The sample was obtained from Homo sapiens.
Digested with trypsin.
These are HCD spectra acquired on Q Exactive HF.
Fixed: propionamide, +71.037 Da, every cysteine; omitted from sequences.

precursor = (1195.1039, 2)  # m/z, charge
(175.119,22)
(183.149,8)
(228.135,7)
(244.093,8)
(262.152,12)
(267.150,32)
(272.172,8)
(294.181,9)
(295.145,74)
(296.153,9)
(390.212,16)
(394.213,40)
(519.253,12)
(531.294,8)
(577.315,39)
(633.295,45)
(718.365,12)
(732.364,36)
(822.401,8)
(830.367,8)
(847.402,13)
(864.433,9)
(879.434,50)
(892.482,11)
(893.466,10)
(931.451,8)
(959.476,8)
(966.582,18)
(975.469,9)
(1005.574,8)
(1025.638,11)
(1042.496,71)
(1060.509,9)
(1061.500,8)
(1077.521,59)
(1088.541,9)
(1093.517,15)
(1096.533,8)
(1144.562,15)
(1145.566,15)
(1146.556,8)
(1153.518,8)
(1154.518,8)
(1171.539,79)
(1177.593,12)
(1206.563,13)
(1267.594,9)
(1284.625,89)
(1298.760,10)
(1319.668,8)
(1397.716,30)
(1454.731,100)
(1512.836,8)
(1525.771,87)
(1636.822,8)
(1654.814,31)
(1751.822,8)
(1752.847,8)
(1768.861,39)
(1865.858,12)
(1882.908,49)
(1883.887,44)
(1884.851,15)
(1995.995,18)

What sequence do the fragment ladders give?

The neutral mass is 2388.193 Da for the 2+ precursor at m/z 1195.1039.

Take water plus a proton (19.018) as the start and read the y series from the C-terminus:
y1 175.119: +156.101 = R
y2 262.152: +87.033 = S
y3 390.212: +128.060 = Q
y4 519.253: +129.041 = E
y5 633.295: +114.042 = N
y6 732.364: +99.069 = V
y7 879.434: +147.070 = F
y8 1042.496: +163.062 = Y
y9 1171.539: +129.043 = E
y10 1284.625: +113.086 = L/I
y11 1397.716: +113.091 = L/I
y12 1454.731: +57.015 = G
y13 1525.771: +71.040 = A
y14 1654.814: +129.043 = E
y15 1768.861: +114.047 = N
y16 1882.908: +114.047 = N
y17 1995.995: +113.087 = L/I
Remaining mass between the last y ion and MH+: 393.21 = residues left unassigned

b ladder from the N-terminus, baseline proton = 1.007:
b2 295.145: +294.138 = perhaps F + F
b3 394.213: +99.068 = V
b? 864.433: +470.220 = residues left unassigned

From these steps alone: <294.138>VLNNEAGLLEYFVNEQSR. Leu and Ile weigh the same, so both are written L.

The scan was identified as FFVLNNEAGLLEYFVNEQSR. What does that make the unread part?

FF weighs 294.137, for the gap of 294.138.
Peptide mass: 2388.175 Da (calculated).

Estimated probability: 99%
Peak identities: 1454.731 y12, 1284.625 y10, 1525.771 y13, 1171.539 y9, 295.145 b2, 1042.496 y8, 879.434 y7, 1882.908 y16, 633.295 y5, 394.213 b3, 1768.861 y15, 732.364 y6, 267.150 a2, 1654.814 y14, 1397.716 y11, 175.119 y1, 1995.995 y17, 390.212 y3, 847.402 b7-NH3, 262.152 y2, 718.365 b6-NH3, 1865.858 y16-NH3, 519.253 y4, 1088.541 b10-NH3, 864.433 b7, 1267.594 y10-NH3, 975.469 b9-NH3, 1154.518 y9-NH3, 1751.822 y15-NH3, 244.093 int. NE, 228.135 int. LN